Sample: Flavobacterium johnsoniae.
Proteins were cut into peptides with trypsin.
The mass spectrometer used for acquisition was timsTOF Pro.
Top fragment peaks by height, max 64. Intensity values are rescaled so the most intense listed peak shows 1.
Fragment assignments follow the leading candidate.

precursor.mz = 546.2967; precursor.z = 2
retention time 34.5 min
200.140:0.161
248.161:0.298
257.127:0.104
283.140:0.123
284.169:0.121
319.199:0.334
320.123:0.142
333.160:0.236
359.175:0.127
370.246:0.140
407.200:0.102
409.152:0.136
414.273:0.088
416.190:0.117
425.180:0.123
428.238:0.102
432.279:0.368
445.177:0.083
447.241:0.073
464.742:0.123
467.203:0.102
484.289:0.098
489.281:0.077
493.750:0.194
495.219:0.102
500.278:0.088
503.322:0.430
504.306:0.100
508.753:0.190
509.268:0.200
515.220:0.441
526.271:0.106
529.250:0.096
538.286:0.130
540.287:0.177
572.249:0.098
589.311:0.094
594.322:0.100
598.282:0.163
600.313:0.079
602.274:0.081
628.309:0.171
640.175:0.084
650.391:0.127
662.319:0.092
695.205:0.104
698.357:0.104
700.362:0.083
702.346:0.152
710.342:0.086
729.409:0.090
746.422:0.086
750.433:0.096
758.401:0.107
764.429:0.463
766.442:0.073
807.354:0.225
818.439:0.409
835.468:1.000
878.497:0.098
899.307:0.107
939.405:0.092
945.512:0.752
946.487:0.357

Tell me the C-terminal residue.
That is lysine (K).

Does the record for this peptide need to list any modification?
Nope.

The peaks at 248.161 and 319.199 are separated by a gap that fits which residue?
The gap is 71.038, which matches alanine (A), residue mass 71.037.

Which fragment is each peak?
y2	248.161
b3	257.127
y3	319.199
y4-H2O	414.273
b5-NH3	425.180
y4	432.279
y5	503.322
y10-NH3++	509.268
b6-NH3	572.249
y6	650.391
y7-H2O	746.422
y7	764.429
y8-NH3	818.439
y8	835.468
y9-H2O	945.512
y9-NH3	946.487

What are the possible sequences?
GAQANFALATK
Match probability: 0.99

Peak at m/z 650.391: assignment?
Peak at m/z 650.391, assigned y6: the last 6 residues (FALATK), charge 1+.

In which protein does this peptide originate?
Tetratricopeptide repeat-containing protein (SAMN05444388_1117, A0A1M5T6F1), residues 105 to 115.

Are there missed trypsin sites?
No.

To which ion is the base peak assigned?
Peak m/z 835.468 -> y8: the last 8 residues (ANFALATK), charge 1+.